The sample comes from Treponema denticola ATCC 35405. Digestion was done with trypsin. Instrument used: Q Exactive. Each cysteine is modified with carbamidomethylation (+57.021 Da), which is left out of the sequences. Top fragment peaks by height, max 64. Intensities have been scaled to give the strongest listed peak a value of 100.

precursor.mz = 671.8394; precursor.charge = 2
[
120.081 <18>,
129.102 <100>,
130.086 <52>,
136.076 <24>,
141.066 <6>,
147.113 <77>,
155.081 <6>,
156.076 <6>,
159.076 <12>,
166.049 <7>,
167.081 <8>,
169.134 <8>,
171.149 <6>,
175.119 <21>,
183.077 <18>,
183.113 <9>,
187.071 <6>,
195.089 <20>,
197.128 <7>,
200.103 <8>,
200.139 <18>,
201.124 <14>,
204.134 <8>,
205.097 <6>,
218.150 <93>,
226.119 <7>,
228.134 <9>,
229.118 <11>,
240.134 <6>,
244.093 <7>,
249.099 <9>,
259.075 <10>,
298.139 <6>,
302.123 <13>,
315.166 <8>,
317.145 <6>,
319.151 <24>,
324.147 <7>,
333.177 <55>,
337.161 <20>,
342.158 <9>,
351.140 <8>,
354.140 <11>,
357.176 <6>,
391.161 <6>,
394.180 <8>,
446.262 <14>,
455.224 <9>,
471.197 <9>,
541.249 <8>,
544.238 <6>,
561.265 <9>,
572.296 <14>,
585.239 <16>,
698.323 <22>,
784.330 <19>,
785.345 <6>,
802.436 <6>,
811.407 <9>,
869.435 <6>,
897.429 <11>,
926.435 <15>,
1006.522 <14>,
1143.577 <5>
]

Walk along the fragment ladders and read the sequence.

Precursor m/z = 671.8394, charge = 2+, neutral mass = 1341.664 Da.

y ions, from the C-terminus, starting at water plus a proton (19.018):
y1 147.113: +128.095 = K
y2 218.150: +71.037 = A
y3 333.177: +115.027 = D
y4 446.262: +113.085 = L/I
y(n) 802.436: +356.174 = a gap (residues unknown)
y(n) 1006.522: +204.086 = maybe F + G; order not shown
y(n) 1143.577: +137.055 = H
Remaining mass between the last y ion and MH+: 199.09 = maybe A + Q; order not shown

b ions in order from the N-terminus, measured from a proton (1.007):
b2 200.103: +199.096 = maybe A + Q; order not shown
b3 337.161: +137.058 = H
b4 394.180: +57.019 = G
b5 541.249: +147.069 = F
b7 784.330: +243.081 = maybe D + Q, or E + N, or G + W; order not shown
b8 897.429: +113.099 = L/I

That gives {199.096}HGF{243.081}LLDAK; these steps do not settle the rest. Mass does not tell L from I, so L stands for either.

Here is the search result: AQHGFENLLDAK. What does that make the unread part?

AQ accounts for the 199.096 gap (calc. 199.096).
EN accounts for the 243.081 gap (calc. 243.086).
Calculated mass 1341.668 Da; observed 1341.664 Da.

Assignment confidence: 0.99
Annotation:
120.08: immonium F
129.10: y1-18
130.09: y1-17
147.11: y1
159.08: int(DA-28)
183.08: b2-17
187.07: int(DA)
195.09: int(HG)
200.10: b2
200.14: y2-18
201.12: y2-17
205.10: int(GF)
218.15: y2
228.13: int(NL)
229.12: int(LD)
244.09: int(EN)
315.17: y3-18
319.15: b3-18
333.18: y3
337.16: b3
342.16: int(HGF)
357.18: int(ENL)
391.16: int(FEN)
394.18: b4
446.26: y4
471.20: int(HGFE)
541.25: b5
572.30: y10^2
784.33: b7
802.44: y7
897.43: b8
1006.52: y9
1143.58: y10